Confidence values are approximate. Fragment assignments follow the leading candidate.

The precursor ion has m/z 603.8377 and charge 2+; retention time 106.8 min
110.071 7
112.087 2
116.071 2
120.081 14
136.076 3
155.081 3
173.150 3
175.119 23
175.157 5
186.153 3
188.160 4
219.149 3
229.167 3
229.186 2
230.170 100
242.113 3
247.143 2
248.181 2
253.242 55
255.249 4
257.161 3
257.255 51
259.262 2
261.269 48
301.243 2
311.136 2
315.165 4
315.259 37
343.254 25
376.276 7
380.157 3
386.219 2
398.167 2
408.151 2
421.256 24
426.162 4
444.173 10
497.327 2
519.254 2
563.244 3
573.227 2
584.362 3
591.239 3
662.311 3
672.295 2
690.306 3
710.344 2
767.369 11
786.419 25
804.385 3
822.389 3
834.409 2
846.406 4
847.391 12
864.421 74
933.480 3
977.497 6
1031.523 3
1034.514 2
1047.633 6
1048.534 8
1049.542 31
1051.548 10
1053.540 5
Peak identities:
175.119	y1
421.256	y3
710.344	y6
767.369	y7
864.421	y8
343.254	b1
497.327	b3
584.362	b4
786.419	b6
933.480	b7
257.161	y2-NH3
519.254	y4-NH3
846.406	y8-H2O
847.391	y8-NH3
315.259	a1
242.113	internal PGS
444.173	internal PGSSD
591.239	internal PGSSDF
112.087	R-NH3 immonium
120.081	F immonium
230.170	intact tag
Assignment: [TMT6plex]-IPGSSDFVR
ID confidence: near certain
PTMs: a TMT 6/10/11-plex tag on the N-terminus; Monoisotopic mass: 1205.6607 Da; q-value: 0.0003; From protein: Ig-like domain-containing protein (MGAL_10B059468, A0A8B6BXG5); Protein positions: 182-190

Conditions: Sample: Mytilus galloprovincialis. Experimental condition: run type: fraction series; material: gills; mixed conditions: control, solvent control (acetone) and TDCPP 10 µg/L at 7 and 28 days; extract: high pH reversed-phase peptide fraction; fraction: fraction 5. The digesting enzyme was trypsin. The measurements were made on LTQ Orbitrap Elite.